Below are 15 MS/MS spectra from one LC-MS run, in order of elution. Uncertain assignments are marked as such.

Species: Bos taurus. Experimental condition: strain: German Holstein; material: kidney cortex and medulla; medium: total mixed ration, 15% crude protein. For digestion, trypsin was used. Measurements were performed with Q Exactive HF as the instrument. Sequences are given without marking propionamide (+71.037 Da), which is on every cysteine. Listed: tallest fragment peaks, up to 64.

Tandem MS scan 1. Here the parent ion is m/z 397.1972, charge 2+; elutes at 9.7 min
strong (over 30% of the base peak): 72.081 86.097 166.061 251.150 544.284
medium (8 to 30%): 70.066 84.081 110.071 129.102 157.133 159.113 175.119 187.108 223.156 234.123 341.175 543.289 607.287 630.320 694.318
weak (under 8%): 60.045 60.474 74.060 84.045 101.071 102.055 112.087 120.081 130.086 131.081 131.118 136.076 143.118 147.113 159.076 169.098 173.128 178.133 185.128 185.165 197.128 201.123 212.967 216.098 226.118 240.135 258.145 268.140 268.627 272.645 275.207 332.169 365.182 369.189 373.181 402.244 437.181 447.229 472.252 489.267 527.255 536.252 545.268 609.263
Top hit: VSAVM[+15.9949]DR (0.99)
Modified residues: oxidation on M5
Cleavages seen: 5 of 6
From protein: Charged multivesicular body protein 1A (CHMP1A, Q32KR9)
Protein positions: 108-114
Labelled peaks: immonium S = 60.045, immonium V = 72.081, immonium R-NH3 = 112.087, a_2 = 159.113, b_2-H2O = 169.098, y_1 = 175.119, b_2 = 187.108, b_3-H2O = 240.135, b_3 = 258.145, y_4++ = 268.627, y_3-CH4SO = 373.181, y_3 = 437.181, y_4-CH4SO = 472.252, y_4 = 536.252, y_5-CH4SO = 543.289, y_5 = 607.287, y_6-CH4SO = 630.320, y_6 = 694.318

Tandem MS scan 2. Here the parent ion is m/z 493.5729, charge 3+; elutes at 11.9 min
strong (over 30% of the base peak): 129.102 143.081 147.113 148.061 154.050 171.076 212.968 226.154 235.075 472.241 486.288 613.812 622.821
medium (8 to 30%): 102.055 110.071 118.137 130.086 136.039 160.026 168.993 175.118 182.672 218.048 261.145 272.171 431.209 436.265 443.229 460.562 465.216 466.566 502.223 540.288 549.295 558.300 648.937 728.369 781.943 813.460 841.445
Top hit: SM[+15.9949]EEDKEKPKLE (0.99)
Modified residues: oxidation on M2
Cleavages seen: 6 of 11
From protein: Androgen-induced 1 (AIG1, Q2KI12)
Protein positions: 227-238
Labelled peaks: immonium E = 102.055, y_1 = 148.061, b_2-CH4SO = 171.076, b_2 = 235.075, y_2 = 261.145, y_7++ = 436.265, prec-CH4SO+++ = 472.241, y_4 = 486.288, y_9-H2O++ = 549.295, y_9++ = 558.300, y_10-H2O++ = 613.812, y_10++ = 622.821

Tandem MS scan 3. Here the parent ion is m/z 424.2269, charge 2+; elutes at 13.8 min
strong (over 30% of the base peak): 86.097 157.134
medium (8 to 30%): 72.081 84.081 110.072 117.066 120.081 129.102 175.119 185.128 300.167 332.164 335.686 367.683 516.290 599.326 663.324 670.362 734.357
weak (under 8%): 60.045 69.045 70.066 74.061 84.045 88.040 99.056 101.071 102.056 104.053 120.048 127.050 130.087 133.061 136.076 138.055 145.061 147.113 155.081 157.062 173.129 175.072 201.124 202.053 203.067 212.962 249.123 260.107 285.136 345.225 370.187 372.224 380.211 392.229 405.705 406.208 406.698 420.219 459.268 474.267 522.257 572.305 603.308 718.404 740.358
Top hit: LAM[+15.9949]GNGLR (0.99)
Modified residues: oxidation on M3
Cleavages seen: 6 of 7
From protein: long-chain-fatty-acid--CoA ligase (SLC27A2, F1MQP2)
Protein positions: 282-289
Labelled peaks: immonium L/I = 86.097, immonium M = 104.053, a_2 = 157.134, y_1 = 175.119, b_2 = 185.128, b_3 = 332.164, y_7-CH4SO++ = 335.686, y_3 = 345.225, y_7++ = 367.683, prec-CH4SO++ = 392.229, y_4 = 459.268, y_5 = 516.290, y_6-CH4SO = 599.326, y_6 = 663.324, y_7-CH4SO = 670.362, y_7 = 734.357

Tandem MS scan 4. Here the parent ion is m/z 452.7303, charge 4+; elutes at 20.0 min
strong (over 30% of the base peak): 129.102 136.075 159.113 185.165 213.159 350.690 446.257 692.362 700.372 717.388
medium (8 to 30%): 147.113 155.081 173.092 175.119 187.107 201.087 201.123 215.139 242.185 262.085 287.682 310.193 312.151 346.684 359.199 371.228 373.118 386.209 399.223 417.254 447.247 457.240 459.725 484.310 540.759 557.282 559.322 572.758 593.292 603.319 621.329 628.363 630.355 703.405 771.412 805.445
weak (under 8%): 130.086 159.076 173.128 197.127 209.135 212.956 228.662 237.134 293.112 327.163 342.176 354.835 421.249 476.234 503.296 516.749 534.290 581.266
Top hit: LKEIYENM[+15.9949]APGENKR (0.99)
Modified residues: oxidation on M8
Cleavages seen: 11 of 14
From protein: 26S proteasome non-ATPase regulatory subunit 2 (PSMD2, P56701)
Protein positions: 106-120
Labelled peaks: immonium Y = 136.075, y_1 = 175.119, y_3++ = 209.135, b_2 = 242.185, y_6-NH3++ = 342.176, y_6++ = 350.690, b_3 = 371.228, y_7++ = 386.209, y_3 = 417.254, y_8++ = 459.725, b_4 = 484.310, y_9++ = 516.749, internal KEIY = 534.290, y_10-NH3++ = 572.758, y_10++ = 581.266, y_5 = 603.319, b_5-NH3 = 630.355, y_6 = 700.372, y_7 = 771.412

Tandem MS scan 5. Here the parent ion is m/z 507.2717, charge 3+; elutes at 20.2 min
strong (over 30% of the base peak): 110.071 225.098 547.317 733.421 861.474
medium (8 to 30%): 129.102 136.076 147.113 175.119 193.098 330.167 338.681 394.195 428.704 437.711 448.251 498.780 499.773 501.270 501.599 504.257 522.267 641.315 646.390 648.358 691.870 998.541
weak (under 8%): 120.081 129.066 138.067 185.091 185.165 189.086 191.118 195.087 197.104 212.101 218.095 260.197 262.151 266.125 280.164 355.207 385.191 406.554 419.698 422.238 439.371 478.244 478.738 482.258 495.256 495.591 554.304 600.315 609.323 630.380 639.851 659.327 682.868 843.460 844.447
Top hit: HSPSIHQSVVSVSR (0.99)
Modified residues: none
Cleavages seen: 10 of 13
From protein: Glycogen debranching enzyme (AGL, A0AAA9SJD1)
Protein positions: 735-748
Labelled peaks: immonium H = 110.071, y_1 = 175.119, internal SP = 185.091, a_2 = 197.104, b_2 = 225.098, y_2 = 262.151, internal HQ = 266.125, b_6++ = 330.167, b_7-H2O++ = 385.191, b_7++ = 394.195, y_8-H2O++ = 422.238, b_8-H2O++ = 428.704, b_8++ = 437.711, y_4 = 448.251, b_9-H2O++ = 478.244, b_9-NH3++ = 478.738, y_9++ = 499.773, prec-H2O+++ = 501.270, prec-NH3+++ = 501.599, b_5-H2O = 504.257, b_5 = 522.267, y_5 = 547.317, y_12-NH3++ = 639.851, b_6-H2O = 641.315, y_6 = 646.390, y_12++ = 648.358, b_6 = 659.327, y_13-H2O++ = 682.868, y_13++ = 691.870, y_7 = 733.421, y_8-H2O = 843.460, y_8-NH3 = 844.447, y_8 = 861.474, y_9 = 998.541

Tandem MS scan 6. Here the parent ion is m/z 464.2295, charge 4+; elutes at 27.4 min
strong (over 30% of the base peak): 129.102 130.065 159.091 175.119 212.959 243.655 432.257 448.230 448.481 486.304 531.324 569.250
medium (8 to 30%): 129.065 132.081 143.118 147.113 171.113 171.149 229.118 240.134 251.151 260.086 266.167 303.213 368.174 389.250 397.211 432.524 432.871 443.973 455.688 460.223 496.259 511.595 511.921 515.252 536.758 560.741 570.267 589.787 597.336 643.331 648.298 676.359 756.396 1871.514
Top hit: [-17.0265]-QKEQEHM[+15.9949]INWVEKR (0.99)
Modified residues: cyclisation to pyroglutamate on the N-terminus and oxidation on M7
Cleavages seen: 7 of 13
From protein: ATP synthase peripheral stalk subunit b, mitochondrial (ATP5PB, P13619)
Protein positions: 209-222
Labelled peaks: immonium W = 159.091, y_1 = 175.119, b_2 = 240.134, y_4++ = 266.167, y_2 = 303.213, y_3 = 432.257, prec-CH4SO++++ = 448.230, prec-CH4SO++++ iso1 = 448.481, b_7++ = 455.688, y_4 = 531.324, b_9-NH3++ = 560.741, b_9++ = 569.250

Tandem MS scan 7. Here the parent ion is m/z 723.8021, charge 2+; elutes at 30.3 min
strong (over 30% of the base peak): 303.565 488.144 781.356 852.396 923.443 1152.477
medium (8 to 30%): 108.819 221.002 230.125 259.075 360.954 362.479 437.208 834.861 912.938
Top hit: MEGGFGSDFGGSGGGK (0.60)
Labelled peaks: y_9 = 781.356

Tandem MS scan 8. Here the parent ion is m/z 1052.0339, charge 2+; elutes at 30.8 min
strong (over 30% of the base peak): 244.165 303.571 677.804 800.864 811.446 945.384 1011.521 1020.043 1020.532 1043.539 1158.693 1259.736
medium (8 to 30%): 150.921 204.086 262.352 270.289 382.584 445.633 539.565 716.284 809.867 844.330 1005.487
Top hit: YGM[+15.9949]NPHQTPAQLYTLKPK (0.90)
Modified residues: oxidation on M3
Cleavages seen: 7 of 17
From protein: Bifunctional purine biosynthesis protein ATIC (ATIC, Q0VCK0)
Protein positions: 208-225
Labelled peaks: y_2 = 244.165, b_12++ = 677.804, b_6 = 716.284, b_14-H2O++ = 800.864, b_14++ = 809.867, y_14++ = 811.446, b_7 = 844.330, b_8 = 945.384, prec-NH3++ = 1043.539, y_10 = 1158.693, y_11 = 1259.736

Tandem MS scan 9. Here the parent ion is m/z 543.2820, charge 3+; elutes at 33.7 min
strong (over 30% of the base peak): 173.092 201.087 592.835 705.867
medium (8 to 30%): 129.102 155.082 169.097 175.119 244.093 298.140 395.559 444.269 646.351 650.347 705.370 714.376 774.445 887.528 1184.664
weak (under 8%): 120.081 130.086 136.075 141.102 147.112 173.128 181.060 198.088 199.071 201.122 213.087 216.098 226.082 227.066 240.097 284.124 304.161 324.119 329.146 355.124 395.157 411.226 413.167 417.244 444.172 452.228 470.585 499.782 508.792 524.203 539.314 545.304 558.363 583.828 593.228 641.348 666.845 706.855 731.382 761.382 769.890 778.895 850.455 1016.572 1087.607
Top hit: AEQDPAELKTQLER (0.99)
Modified residues: none
Cleavages seen: 13 of 13
From protein: Ribosome binding protein 1 (RRBP1, F1MDC1)
Protein positions: 1425-1438
Labelled peaks: internal PA-CO = 141.102, internal PA = 169.097, a_2 = 173.092, y_1 = 175.119, b_2 = 201.087, internal DP = 213.087, internal QD-CO = 216.098, internal QD = 244.093, internal DPA = 284.124, internal PAE = 298.140, y_2 = 304.161, b_3 = 329.146, internal PAEL = 411.226, internal DPAE = 413.167, y_3 = 417.244, b_4 = 444.172, y_7++ = 444.269, y_8-H2O++ = 499.782, y_8++ = 508.792, b_5-NH3 = 524.203, y_4 = 545.304, y_10-H2O++ = 583.828, y_10++ = 592.835, y_11-H2O++ = 641.348, y_5 = 646.351, y_11++ = 650.347, y_12-H2O++ = 705.370, y_12-NH3++ = 705.867, y_12++ = 714.376, y_13-H2O++ = 769.890, y_6 = 774.445, y_13++ = 778.895, y_7 = 887.528, y_8 = 1016.572, y_9 = 1087.607, y_10 = 1184.664

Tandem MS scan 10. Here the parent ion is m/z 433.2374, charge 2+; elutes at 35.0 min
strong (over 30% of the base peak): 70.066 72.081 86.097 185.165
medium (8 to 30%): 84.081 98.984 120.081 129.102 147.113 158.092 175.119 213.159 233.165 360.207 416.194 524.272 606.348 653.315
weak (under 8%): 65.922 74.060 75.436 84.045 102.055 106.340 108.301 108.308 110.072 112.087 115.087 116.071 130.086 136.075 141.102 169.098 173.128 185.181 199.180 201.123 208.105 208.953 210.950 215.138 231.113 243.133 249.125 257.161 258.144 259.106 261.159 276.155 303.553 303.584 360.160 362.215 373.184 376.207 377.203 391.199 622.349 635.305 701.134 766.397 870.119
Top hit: VLEFTEK (0.99)
Modified residues: none
Cleavages seen: 6 of 6
From protein: Golgin A4 (GOLGA4, A0A3Q1N365)
Protein positions: 1219-1225
Labelled peaks: immonium V = 72.081, immonium T = 74.060, immonium E-H2O = 84.045, immonium K-NH3 = 84.081, immonium L/I = 86.097, immonium E = 102.055, immonium F = 120.081, y_1-H2O = 129.102, y_1-NH3 = 130.086, y_1 = 147.113, a_2 = 185.165, b_2 = 213.159, internal LE-CO = 215.138, internal FT-H2O = 231.113, internal LE = 243.133, internal FT = 249.125, y_2-H2O = 258.144, y_2 = 276.155, y_3 = 377.203, y_4 = 524.272, y_5-H2O = 635.305, y_5 = 653.315, y_6 = 766.397

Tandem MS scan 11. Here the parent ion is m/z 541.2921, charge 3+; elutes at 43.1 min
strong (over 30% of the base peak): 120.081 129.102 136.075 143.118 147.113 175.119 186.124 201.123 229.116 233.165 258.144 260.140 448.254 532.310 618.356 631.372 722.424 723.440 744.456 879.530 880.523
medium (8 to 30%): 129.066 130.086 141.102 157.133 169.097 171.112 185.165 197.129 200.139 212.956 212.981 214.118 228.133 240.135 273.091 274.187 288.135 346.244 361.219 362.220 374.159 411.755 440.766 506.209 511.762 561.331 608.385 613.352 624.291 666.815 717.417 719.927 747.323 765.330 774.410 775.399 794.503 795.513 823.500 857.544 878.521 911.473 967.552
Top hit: CM[+15.9949]ALSTAILVGEAKK (0.99)
Modified residues: oxidation on M2
Cleavages seen: 7 of 14
From protein: Methylmalonate-semialdehyde/malonate-semialdehyde dehydrogenase [acylating], mitochondrial (ALDH6A1, Q07536)
Protein positions: 319-333
Labelled peaks: y_1-H2O = 129.102, y_1-NH3 = 130.086, y_1 = 147.113, y_5-NH3++ = 258.144, y_3 = 346.244, b_4 = 506.209, y_5 = 532.310, y_6 = 631.372, y_7 = 744.456, b_7-H2O = 747.323, b_7 = 765.330, y_8 = 857.544

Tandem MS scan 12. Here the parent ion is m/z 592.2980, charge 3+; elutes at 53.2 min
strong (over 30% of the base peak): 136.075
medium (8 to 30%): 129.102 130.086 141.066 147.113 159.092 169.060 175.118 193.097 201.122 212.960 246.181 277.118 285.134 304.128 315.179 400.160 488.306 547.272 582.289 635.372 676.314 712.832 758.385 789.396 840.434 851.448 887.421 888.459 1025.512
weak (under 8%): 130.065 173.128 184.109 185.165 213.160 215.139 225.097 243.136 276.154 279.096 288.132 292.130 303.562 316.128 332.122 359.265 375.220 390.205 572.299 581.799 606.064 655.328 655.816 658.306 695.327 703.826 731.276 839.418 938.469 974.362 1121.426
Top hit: NKEVTWEVLEGDVEK (0.99)
Modified residues: none
Cleavages seen: 9 of 14
From protein: Lupus La protein homolog (SSB, P10881)
Protein positions: 298-312
Labelled peaks: y_1-H2O = 129.102, y_1-NH3 = 130.086, y_1 = 147.113, immonium W = 159.092, y_2 = 276.154, y_3 = 375.220, y_5 = 547.272, b_5 = 572.299, y_6-H2O = 658.306, y_6 = 676.314, b_6 = 758.385, y_7 = 789.396, b_7 = 887.421, y_8 = 888.459
Likely also present: EGYDFHSSSEFEIVK, charge 3, m/z 591.94; its peaks: y_2 = 246.181, y_3 = 359.265, y_4 = 488.306, y_5 = 635.372, y_7 = 851.448, y_9 = 1025.512

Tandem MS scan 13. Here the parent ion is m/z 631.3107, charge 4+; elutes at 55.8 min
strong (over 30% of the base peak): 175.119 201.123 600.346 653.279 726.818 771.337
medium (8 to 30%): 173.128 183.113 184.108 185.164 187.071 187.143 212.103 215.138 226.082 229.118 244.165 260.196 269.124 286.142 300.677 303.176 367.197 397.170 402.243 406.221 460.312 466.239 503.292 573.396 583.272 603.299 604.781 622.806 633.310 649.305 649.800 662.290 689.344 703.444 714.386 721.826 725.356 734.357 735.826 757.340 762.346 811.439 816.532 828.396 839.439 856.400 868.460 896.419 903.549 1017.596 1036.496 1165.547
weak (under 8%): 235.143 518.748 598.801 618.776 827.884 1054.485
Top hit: EDPDRAGGHGPFSFALGPNPTVQR (0.99)
Modified residues: none
Cleavages seen: 12 of 23
From protein: Cadherin-16 (CDH16, Q5E9G7)
Protein positions: 691-714
Labelled peaks: internal TV-CO = 173.128, y_1 = 175.119, internal TV-H2O = 183.113, internal PN-CO = 184.108, internal TV = 201.123, internal PN = 212.103, internal GPN = 269.124, y_5++ = 300.677, y_2 = 303.176, y_3 = 402.243, y_7++ = 406.221, y_4 = 503.292, y_5 = 600.346, b_12++ = 618.776, b_13-H2O++ = 653.279, b_13++ = 662.290, y_6 = 714.386, b_14-H2O++ = 726.818, b_14++ = 735.826, b_15-H2O++ = 762.346, b_15++ = 771.337, y_7 = 811.439, b_16++ = 827.884, b_17++ = 856.400, y_8 = 868.460, b_23-H2O++ = 1165.547

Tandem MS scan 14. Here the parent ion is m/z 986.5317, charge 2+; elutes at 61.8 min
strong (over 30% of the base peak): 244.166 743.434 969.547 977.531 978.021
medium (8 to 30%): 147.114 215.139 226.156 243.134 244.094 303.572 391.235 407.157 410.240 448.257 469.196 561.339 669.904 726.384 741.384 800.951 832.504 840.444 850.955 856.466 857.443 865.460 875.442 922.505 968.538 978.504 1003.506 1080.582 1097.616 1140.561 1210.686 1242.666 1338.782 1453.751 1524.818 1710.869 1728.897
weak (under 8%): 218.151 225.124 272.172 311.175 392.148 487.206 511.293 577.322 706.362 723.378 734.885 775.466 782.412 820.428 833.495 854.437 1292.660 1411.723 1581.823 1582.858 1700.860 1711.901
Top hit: ELEDFKLQHGTILGFPK (0.99)
Modified residues: none
Cleavages seen: 14 of 16
From protein: Glutamate dehydrogenase 1, mitochondrial (GLUD1, P00366)
Protein positions: 347-363
Labelled peaks: y_1 = 147.114, a_2 = 215.139, b_2-H2O = 225.124, y_2-H2O = 226.156, b_2 = 243.134, y_2 = 244.166, y_3 = 391.235, internal EDF = 392.148, y_4 = 448.257, b_4-H2O = 469.196, b_4 = 487.206, y_5 = 561.339, y_12++ = 669.904, b_12++ = 706.362, y_13++ = 743.434, y_7 = 775.466, b_14-H2O++ = 782.412, y_14++ = 800.951, y_8 = 832.504, y_15-H2O++ = 856.466, b_7-H2O = 857.443, y_15++ = 865.460, b_7 = 875.442, y_9 = 969.547, prec-H2O++ = 977.531, prec-NH3++ = 978.021, b_8 = 1003.506, y_10-NH3 = 1080.582, y_10 = 1097.616, b_9 = 1140.561, y_11 = 1210.686, y_12 = 1338.782, b_12 = 1411.723, b_13 = 1524.818, b_14 = 1581.823, y_14-H2O = 1582.858, b_15-H2O = 1710.869, b_15-NH3 = 1711.901, b_15 = 1728.897

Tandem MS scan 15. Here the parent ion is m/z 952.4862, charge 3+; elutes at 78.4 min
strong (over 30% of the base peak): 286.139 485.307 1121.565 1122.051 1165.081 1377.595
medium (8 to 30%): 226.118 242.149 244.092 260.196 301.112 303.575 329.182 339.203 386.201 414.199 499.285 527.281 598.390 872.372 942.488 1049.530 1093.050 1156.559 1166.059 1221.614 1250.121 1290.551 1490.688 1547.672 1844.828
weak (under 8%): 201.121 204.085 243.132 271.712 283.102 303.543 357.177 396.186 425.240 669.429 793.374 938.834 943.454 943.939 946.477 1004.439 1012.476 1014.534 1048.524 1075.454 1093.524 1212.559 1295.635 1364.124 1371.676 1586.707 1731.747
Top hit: LGDAGISGSASILEDRDMDPWALPQLK (0.90)
Modified residues: none
Cleavages seen: 12 of 26
From protein: Solute carrier family 34 member 3 (SLC34A3, G3MXY5)
Protein positions: 25-51
Labelled peaks: internal IS = 201.121, internal PQ = 226.118, internal QL = 242.149, internal LE = 243.132, internal GDA = 244.092, y_2 = 260.196, b_3 = 286.139, internal GDAG = 301.112, a_4 = 329.182, internal LPQ = 339.203, b_4 = 357.177, a_5 = 386.201, b_5-H2O = 396.186, b_5 = 414.199, y_4 = 485.307, a_6 = 499.285, b_6 = 527.281, y_5 = 598.390, y_6 = 669.429, prec-H2O+++ = 946.477, y_18++ = 1049.530, y_19++ = 1093.050, y_20++ = 1121.565, y_21-NH3++ = 1156.559, y_21++ = 1165.081, y_22++ = 1221.614, y_23++ = 1250.121, y_11-H2O = 1295.635, y_26++ = 1371.676